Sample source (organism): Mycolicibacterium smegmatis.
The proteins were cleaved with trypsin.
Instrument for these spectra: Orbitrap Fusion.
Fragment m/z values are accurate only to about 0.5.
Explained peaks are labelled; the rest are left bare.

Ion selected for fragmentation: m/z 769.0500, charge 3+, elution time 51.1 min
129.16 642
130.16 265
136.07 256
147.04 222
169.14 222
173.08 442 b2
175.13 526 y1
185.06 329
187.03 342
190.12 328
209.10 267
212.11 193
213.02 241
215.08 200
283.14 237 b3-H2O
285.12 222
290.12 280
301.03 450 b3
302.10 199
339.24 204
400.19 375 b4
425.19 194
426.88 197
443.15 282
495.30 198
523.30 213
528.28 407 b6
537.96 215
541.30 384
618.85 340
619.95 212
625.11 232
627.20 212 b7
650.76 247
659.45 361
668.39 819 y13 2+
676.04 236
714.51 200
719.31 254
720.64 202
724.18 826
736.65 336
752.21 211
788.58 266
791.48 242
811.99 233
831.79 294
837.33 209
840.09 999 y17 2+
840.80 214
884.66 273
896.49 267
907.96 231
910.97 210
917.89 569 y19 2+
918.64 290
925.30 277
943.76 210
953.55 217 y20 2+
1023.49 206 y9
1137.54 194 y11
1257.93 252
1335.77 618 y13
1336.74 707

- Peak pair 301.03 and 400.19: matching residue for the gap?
  The separation is 99.16, consistent with valine (V) at residue mass 99.07.

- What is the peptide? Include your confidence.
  {"DGQVAGVGGTQPTGGPHAEVMALR": "very strong, 99%"}

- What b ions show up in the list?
  b2, b3, b4, b6 and b7.